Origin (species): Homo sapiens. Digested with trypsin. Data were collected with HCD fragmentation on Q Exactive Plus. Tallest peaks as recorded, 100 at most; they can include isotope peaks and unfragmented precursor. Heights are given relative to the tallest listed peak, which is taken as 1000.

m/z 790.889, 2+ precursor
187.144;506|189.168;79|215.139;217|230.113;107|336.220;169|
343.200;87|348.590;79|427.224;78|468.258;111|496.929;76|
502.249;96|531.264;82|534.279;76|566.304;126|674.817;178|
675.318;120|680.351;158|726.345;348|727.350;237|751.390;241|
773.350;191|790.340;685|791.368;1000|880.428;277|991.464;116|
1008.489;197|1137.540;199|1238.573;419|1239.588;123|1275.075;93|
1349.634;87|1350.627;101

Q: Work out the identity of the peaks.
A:
187.144,a2
1238.573,y11
880.428,y8
751.390,y7
215.139,b2
1137.540,y10
1008.489,y9
674.817,y12-H2O++
336.220,y3
680.351,y6
566.304,y5
675.318,y12-H2O++ isotope
991.464,y9-NH3
230.113,int. QT
1350.627,y12-NH3 isotope
343.200,b3
1349.634,y12-NH3
427.224,b4-NH3

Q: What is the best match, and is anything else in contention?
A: TLQTEQEANTEGQK[Label:2H(4)]
ID confidence: 99%

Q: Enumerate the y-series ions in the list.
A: y3, y5, y6, y7, y8, y9, y10 and y11.